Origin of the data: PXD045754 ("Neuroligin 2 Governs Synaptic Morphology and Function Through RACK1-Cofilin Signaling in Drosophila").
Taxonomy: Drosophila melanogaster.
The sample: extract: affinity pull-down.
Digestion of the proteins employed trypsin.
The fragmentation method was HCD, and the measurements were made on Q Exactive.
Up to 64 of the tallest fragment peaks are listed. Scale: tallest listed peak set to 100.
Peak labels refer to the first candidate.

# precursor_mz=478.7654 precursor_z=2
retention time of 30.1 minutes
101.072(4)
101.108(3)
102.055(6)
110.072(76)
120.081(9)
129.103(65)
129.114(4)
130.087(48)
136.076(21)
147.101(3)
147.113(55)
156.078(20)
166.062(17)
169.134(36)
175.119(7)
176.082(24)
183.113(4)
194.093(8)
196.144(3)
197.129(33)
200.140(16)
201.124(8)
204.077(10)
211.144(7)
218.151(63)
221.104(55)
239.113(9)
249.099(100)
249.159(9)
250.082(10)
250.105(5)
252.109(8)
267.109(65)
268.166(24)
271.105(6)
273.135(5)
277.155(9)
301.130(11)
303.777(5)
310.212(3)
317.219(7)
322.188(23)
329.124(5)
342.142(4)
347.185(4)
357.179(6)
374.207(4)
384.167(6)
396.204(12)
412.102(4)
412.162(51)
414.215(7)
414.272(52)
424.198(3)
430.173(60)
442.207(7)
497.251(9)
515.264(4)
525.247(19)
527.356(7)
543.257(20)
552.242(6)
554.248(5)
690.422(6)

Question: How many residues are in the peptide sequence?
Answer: Peptide length = 8 residues.

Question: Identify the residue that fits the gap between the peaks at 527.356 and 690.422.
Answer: gap=163.066; residue=tyrosine (Y); residue mass=163.063

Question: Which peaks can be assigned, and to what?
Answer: 147.113 [y1 +K], 218.151 [y2 +A], 317.219 [y3 +V], 414.272 [y4 +P], 527.356 [y5 +L], 690.422 [y6 +Y], 267.109 [b2 +EH], 430.173 [b3 +Y], 543.257 [b4 +L], 129.103 [y1-H2O], 130.087 [y1-NH3], 200.140 [y2-H2O], 201.124 [y2-NH3], 249.099 [b2-H2O], 412.162 [b3-H2O], 525.247 [b4-H2O], 102.055 [a1], 239.113 [a2], 515.264 [a4], 169.134 [internal PV-CO], 197.129 [internal PV], 211.144 [internal LP], 249.159 [internal YL-CO], 268.166 [internal PVA], 273.135 [internal HY-CO], 277.155 [internal YL], 301.130 [internal HY], 310.212 [internal LPV], 374.207 [internal YLP], 414.215 [internal HYL], 101.108 [immonium K], 110.072 [immonium H], 136.076 [immonium Y]

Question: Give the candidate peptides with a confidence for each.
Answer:
- EHYLPVAK (99%)

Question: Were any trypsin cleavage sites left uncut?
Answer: No missed cleavages.

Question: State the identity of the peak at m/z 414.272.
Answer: Identity of m/z 414.272: y4 - the last 4 residues (PVAK), charge 1+.

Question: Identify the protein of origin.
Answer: UTP--glucose-1-phosphate uridylyltransferase (Ugp, Q9VSW1), residues 210 to 217 (not unique: other genes encoding it, 1).

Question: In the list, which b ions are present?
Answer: b2, b3 and b4.